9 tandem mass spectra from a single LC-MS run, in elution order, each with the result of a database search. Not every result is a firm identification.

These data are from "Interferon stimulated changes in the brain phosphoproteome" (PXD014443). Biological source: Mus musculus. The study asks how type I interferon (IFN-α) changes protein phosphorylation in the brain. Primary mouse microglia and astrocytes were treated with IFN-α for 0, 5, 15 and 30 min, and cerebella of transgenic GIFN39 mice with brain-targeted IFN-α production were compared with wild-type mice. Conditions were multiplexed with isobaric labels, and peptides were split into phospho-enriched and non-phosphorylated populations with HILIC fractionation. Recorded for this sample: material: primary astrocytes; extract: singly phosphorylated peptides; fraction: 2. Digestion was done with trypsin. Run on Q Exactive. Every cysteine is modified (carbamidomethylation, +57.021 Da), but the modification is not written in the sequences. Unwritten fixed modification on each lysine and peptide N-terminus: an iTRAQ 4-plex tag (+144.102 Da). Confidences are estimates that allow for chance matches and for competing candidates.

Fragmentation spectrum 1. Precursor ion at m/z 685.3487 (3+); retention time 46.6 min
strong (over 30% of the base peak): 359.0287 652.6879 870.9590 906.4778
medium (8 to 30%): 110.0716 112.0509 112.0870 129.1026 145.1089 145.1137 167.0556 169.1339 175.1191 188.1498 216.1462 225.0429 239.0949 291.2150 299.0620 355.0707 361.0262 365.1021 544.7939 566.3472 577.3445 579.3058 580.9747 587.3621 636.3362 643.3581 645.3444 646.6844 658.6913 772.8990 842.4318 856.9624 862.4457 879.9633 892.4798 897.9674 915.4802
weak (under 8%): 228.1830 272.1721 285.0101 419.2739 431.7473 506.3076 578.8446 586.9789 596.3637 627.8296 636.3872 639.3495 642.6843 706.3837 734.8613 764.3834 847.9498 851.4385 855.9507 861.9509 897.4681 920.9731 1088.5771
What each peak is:
- y1 +K, 291.22
- y3 +GA, 419.27
- y4 +S, 506.31
- y5 +A, 577.34
- y6 +E, 706.38
- y7^2+ +R, 431.75
- y9 +PE, 1088.58
- y9^2+, 544.79
- b1 +A, 216.15
- b6, 643.36
- y10-H3PO4^2+, 579.31
- y14-H3PO4^2+, 772.90
- y16-H3PO4^2+, 870.96
- a1, 188.15
- precursor-H3PO4^3+, 652.69
- R-NH3 immonium, 112.09
- intact tag, 145.11
Best hit: APVSGSRS(ph)PEREASGAK
Match confidence: 98%
Modified residues: phosphorylation on S8; Bond coverage: 9 of 16; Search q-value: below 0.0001

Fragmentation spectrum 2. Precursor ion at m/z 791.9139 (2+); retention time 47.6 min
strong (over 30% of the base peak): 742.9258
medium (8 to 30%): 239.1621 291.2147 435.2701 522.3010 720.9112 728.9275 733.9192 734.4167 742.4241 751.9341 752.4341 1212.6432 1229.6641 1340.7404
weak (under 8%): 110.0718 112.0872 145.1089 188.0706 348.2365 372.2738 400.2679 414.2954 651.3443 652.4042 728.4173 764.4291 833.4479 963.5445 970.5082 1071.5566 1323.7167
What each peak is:
- y1 +K, 291.21
- y2 +G, 348.24
- y3 +S, 435.27
- y4 +S, 522.30
- y5 +E, 651.34
- y6 +I, 764.43
- b2 +LR, 414.30
- b4 +TH, 652.40
- y7-H3PO4, 833.45
- y8-H3PO4, 970.51
- y9-H3PO4, 1071.56
- b7-H3PO4, 963.54
- precursor-H3PO4^2+, 742.93
- H immonium, 110.07
- R-NH3 immonium, 112.09
- intact tag, 145.11
Best hit: LRTHS(ph)IESSGK
Match confidence: 99%
Modified residues: phosphorylation on S5; Bond coverage: 8 of 10; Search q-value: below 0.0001

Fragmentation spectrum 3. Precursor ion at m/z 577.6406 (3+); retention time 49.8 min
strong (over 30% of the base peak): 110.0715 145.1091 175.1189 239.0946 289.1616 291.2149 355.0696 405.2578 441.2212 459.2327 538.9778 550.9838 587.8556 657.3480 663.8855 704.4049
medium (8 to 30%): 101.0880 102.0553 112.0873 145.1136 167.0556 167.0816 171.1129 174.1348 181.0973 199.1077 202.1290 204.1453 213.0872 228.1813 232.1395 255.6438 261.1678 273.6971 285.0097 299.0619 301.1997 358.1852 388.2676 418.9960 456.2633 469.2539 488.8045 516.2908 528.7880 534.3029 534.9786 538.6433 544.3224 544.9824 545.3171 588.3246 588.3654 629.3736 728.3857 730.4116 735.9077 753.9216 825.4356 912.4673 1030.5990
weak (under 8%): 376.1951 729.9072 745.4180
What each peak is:
- y1 +K, 291.21
- y2 +N, 405.26
- y3 +E, 534.30
- y5 +GI, 704.40
- y6^2+ +K, 488.80
- y8^2+ +PT, 587.86
- b1 +G, 202.13
- b2 +S, 289.16
- b3 +S, 376.20
- y3-H2O, 516.29
- y4-H2O, 629.37
- b3-H2O, 358.19
- b4-H3PO4, 459.23
- a1, 174.13
- a2, 261.17
- precursor-H3PO4^3+, 544.98
- E immonium, 102.06
- intact tag, 145.11
- precursor-H3PO4^3+ iso1, 545.32
Best hit: GSST(ph)PTKGIENK
Match confidence: 98%
Modified residues: phosphorylation on T4; Bond coverage: 9 of 11; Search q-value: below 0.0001

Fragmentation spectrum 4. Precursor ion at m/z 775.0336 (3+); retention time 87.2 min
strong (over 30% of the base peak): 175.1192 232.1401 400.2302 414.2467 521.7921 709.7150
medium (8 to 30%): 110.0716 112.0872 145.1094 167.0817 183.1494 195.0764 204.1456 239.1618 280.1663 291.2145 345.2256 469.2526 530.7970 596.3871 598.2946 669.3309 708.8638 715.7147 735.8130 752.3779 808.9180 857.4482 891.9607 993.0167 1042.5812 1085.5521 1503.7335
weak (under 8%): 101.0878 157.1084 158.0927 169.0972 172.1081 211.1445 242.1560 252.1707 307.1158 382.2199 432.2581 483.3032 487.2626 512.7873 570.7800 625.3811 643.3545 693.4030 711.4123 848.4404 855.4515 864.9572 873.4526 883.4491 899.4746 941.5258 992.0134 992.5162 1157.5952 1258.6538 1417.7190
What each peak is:
- y1 +R, 175.12
- y4 +PAG, 400.23
- y9^2+, 570.78
- b1 +S, 232.14
- b2 +L, 345.23
- y1-H2O, 157.11
- y1-NH3, 158.09
- y4-H2O, 382.22
- y5-H3PO4, 469.25
- y6-H3PO4, 598.29
- y7-H3PO4, 669.33
- y8-H3PO4, 941.53
- y9-H3PO4, 1042.58
- y9-H3PO4^2+, 521.79
- y10-H3PO4, 1157.60
- y11-H3PO4, 1258.65
- y13-H3PO4^2+, 708.86
- y14-H3PO4^2+, 752.38
- y15-H3PO4^2+, 808.92
- y16-H3PO4^2+, 857.45
- b3-H3PO4, 414.25
- b6-H3PO4, 711.41
- b10-H3PO4, 1085.55
- a1, 204.15
- internal PA, 169.10
- internal PL-CO, 183.15
- internal PL, 211.14
- R-NH3 immonium, 112.09
- intact tag, 145.11
Best hit: SLS(ph)PLSGTTDTKAES(ph)PAGR
Match confidence: 99%
Modified residues: phosphorylation on S3 and phosphorylation on S15; Bond coverage: 5 of 18

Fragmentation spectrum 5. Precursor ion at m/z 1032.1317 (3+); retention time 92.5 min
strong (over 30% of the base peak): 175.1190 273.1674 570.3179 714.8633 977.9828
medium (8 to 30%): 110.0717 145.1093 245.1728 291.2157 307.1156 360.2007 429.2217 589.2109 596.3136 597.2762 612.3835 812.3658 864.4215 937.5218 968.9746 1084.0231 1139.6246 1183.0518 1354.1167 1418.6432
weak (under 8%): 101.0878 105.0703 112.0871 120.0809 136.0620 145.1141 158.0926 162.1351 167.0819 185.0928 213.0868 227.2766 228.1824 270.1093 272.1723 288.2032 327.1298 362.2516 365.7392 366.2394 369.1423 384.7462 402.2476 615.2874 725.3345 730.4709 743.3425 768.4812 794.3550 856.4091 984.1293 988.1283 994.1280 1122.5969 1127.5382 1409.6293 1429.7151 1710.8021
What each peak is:
- y1 +R, 175.12
- y2 +L, 288.20
- y3 +N, 402.25
- y5 +PL, 612.38
- y6 +R, 768.48
- y6^2+, 384.75
- y10, 1139.62
- y10^2+, 570.32
- y13^2+ +SSD, 714.86
- y16^2+ +PSD, 864.42
- y19^2+ +GGL, 977.98
- y21^2+ +PD, 1084.02
- y22^2+ +S, 1127.54
- b1 +Q, 273.17
- b2 +S, 360.20
- y1-NH3, 158.09
- y8-NH3, 937.52
- y10-NH3, 1122.60
- y16-NH3, 1710.80
- y19-H2O^2+, 968.97
- y23-NH3^2+, 1183.05
- b3-H3PO4, 429.22
- b5-H3PO4, 615.29
- b6-H3PO4, 743.34
- a1, 245.17
- internal SP-H2O, 167.08
- internal SP, 185.09
- internal PD, 213.09
- internal PDG, 270.11
- internal PDGG, 327.13
- internal PSDSSD, 589.21
- R-NH3 immonium, 112.09
- intact tag, 145.11
Best hit: QSS(ph)GEQSPDGGLPSDSSDGQGERPLNLR
Match confidence: 95%
Modified residues: phosphorylation on S3; Bond coverage: 13 of 27; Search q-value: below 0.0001

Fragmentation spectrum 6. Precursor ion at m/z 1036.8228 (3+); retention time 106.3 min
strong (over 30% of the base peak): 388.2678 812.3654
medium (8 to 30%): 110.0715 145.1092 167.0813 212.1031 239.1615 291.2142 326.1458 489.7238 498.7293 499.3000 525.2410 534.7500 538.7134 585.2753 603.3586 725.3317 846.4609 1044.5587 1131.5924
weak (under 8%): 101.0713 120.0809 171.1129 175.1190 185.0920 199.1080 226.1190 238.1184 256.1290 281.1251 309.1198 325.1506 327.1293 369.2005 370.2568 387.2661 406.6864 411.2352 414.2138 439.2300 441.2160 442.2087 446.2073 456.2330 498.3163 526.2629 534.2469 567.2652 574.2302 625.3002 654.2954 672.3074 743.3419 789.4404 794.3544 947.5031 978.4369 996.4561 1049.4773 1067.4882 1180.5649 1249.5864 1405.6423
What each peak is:
- y1 +K, 291.21
- y2 +P, 388.27
- y4 +SQ, 603.36
- y5 +W, 789.44
- y6 +G, 846.46
- y7 +T, 947.50
- y8 +P, 1044.56
- y9 +S, 1131.59
- b2 +SH, 369.20
- b3 +S, 456.23
- b4 +E, 585.28
- b5 +S, 672.31
- b6 +A, 743.34
- y2-H2O, 370.26
- y3-H2O, 498.32
- y3-NH3, 499.30
- b4-H2O, 567.27
- b5-H2O, 654.30
- b6-H2O, 725.33
- b7-H3PO4, 812.37
- b7-H3PO4^2+, 406.69
- b9-H3PO4, 996.46
- b9-H3PO4^2+, 498.73
- b9-H2O^2+, 538.71
- b10-H3PO4, 1067.49
- b10-H3PO4^2+, 534.25
- b10-H2O^2+, 574.23
- b11-H3PO4, 1180.56
- internal PS-H2O, 167.08
- internal PT-CO, 171.11
- internal PS, 185.09
- internal PT, 199.11
- internal PN, 212.10
- internal QP, 226.12
- internal PSA-H2O, 238.12
- internal PSA, 256.13
- internal PNN, 326.15
- internal PNNL, 439.23
- internal PTGW, 442.21
- internal PNNLS, 526.26
- Q immonium, 101.07
- H immonium, 110.07
- intact tag, 145.11
Best hit: SHSESAS(ph)PSALSSSPNNLSPTGWSQPK
Match confidence: 98%
Modified residues: phosphorylation on S7; Bond coverage: 13 of 26

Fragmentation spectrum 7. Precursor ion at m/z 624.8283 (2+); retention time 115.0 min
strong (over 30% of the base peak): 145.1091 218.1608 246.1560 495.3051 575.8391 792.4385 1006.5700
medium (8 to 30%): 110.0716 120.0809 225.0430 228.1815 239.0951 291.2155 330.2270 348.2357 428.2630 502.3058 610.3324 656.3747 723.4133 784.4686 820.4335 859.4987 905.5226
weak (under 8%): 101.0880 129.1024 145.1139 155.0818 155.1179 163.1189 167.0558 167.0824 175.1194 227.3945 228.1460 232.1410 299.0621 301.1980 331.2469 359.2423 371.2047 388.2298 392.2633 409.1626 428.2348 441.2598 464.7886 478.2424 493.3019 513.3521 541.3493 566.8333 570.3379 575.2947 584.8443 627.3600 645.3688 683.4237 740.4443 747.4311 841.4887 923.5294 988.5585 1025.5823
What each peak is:
- y3 +KGF, 495.31
- y4 +D, 610.33
- y5 +I, 723.41
- b1 +T, 246.16
- b2 +L, 359.24
- y6-H3PO4, 792.44
- y7-H3PO4, 905.52
- b3-H3PO4, 428.26
- b4-H3PO4, 541.35
- b5-H3PO4, 656.37
- b6-H3PO4^2+, 464.79
- b7-H3PO4^2+, 493.30
- a1, 218.16
- a2, 331.25
- precursor-H3PO4^2+, 575.84
- internal KG, 330.23
- internal DK, 388.23
- F immonium, 120.08
- intact tag, 145.11
Best hit: TLS(ph)IDKGF
Match confidence: 99%
Modified residues: phosphorylation on S3; Bond coverage: 5 of 7; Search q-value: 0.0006

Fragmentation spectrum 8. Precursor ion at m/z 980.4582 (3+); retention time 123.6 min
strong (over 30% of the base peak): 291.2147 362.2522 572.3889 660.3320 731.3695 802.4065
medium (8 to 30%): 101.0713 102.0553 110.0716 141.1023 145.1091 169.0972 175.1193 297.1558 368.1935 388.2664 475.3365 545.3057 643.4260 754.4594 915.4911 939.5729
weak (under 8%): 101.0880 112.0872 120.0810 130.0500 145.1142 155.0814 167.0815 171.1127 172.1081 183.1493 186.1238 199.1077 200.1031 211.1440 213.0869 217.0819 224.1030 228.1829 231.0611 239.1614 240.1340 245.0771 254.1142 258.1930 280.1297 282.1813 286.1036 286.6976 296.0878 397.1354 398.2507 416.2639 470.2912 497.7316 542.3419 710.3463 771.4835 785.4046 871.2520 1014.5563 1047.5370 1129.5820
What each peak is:
- y1 +K, 291.21
- y2 +A, 362.25
- y3 +L, 475.34
- y4 +P, 572.39
- y4^2+, 286.70
- y5 +A, 643.43
- y6 +Q, 771.48
- y8 +PA, 939.57
- y8^2+, 470.29
- b1 +L, 258.19
- b3 +AS, 416.26
- b4 +E, 545.31
- b5 +D, 660.33
- b6 +A, 731.37
- b7 +A, 802.41
- b8 +L, 915.49
- b9 +V, 1014.56
- b10 +D, 1129.58
- y6-NH3, 754.46
- b3-H2O, 398.25
- a3, 388.27
- internal PA-CO, 141.10
- internal PA, 169.10
- internal AQ-CO, 172.11
- internal PL-CO, 183.15
- internal AQ, 200.10
- internal PL, 211.14
- internal SE, 217.08
- internal DD, 231.06
- internal ED, 245.08
- internal APL, 282.18
- internal PAQ, 297.16
- internal PAQA, 368.19
- Q immonium, 101.07
- E immonium, 102.06
- intact tag, 145.11
Best hit: LASEDAALVDDDEESDT(ph)PAQAPLAK
Match confidence: 70%
Alternatives: LASEDAALVDDDEES(ph)DTPAQAPLAK, 30%

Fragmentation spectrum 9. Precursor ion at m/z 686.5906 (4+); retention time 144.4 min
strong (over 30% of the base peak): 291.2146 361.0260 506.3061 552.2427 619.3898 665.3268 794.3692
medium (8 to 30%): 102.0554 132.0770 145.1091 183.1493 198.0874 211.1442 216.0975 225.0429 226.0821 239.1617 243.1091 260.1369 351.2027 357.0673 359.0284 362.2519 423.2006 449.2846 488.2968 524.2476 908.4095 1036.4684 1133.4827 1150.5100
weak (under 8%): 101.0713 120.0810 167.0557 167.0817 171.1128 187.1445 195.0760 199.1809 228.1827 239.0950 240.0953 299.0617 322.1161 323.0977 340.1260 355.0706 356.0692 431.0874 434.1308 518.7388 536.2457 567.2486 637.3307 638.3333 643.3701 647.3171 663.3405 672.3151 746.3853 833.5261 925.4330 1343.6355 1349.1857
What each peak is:
- y1 +K, 291.21
- y2 +A, 362.25
- y3 +S, 449.28
- y4 +G, 506.31
- y5 +L, 619.39
- y7 +TL, 833.53
- b1 +D, 260.14
- b2 +Y, 423.20
- b3 +E, 552.24
- b4 +I, 665.33
- b5 +E, 794.37
- b6 +N, 908.41
- b7 +Q, 1036.47
- b8 +N, 1150.51
- y4-H2O, 488.30
- y12-H3PO4^2+, 643.37
- b4-H2O, 647.32
- b8-NH3, 1133.48
- b10-NH3, 1343.64
- a3, 524.25
- a4, 637.33
- internal LG, 171.11
- internal PL-CO, 183.15
- internal TN-H2O, 198.09
- internal PL, 211.14
- internal TN, 216.10
- internal NQ, 243.11
- Q immonium, 101.07
- E immonium, 102.06
- intact tag, 145.11
Best hit: DYEIENQNPLAS(ph)PTNTLLGSAK
Match confidence: 90%
Alternatives: DYEIENQNPLASPT(ph)NTLLGSAK, 5%
Modified residues: phosphorylation on S12; Bond coverage: 14 of 21; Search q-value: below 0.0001